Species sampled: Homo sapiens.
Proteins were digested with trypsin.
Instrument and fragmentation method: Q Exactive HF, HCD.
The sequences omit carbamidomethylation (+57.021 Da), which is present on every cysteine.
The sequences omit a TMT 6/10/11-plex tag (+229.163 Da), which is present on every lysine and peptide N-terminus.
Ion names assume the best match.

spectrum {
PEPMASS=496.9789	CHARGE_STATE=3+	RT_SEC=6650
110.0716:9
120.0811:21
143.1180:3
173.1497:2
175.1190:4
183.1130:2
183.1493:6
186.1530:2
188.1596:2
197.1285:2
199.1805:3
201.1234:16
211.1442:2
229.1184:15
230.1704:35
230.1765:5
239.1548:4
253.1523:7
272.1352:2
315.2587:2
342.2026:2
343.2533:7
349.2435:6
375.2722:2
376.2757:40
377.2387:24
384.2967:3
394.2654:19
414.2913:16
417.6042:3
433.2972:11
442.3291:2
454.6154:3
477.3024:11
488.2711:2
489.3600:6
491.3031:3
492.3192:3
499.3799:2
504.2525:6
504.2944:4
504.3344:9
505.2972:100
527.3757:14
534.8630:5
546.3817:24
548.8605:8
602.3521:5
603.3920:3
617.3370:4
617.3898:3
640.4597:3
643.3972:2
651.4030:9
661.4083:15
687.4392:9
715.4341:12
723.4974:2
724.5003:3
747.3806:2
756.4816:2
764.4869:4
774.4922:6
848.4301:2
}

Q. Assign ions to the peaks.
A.
imm(F) 120.0811
int. PL-28 183.1493
int. LD-28 201.1234
int. PL 211.1442
int. LD 229.1184
intact tag 230.1704
int. LLD 342.2026
a(1) 349.2435
y(1) 376.2757
b(1) 377.2387
a(2) 477.3024
b(2)-17 488.2711
y(2) 489.3600
prec-17(3+) 491.3031
b(2) 505.2972
y(3) 546.3817
b(3) 602.3521
y(4)-18 643.3972
y(4) 661.4083
a(4) 687.4392
b(4) 715.4341
y(5)-18 756.4816
y(5) 774.4922

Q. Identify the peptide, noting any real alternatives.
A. FQPLLDGLK (99%)

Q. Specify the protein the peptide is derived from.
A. Protein diaphanous homolog 1 (DIAPH1, O60610), residues 295 to 303.

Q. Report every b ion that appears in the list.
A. b1, b2, b3 and b4.

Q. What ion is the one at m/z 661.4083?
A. The ion y(4) gives the peak at m/z 661.4083; it corresponds to the last 4 residues (DGLK), charge 1+.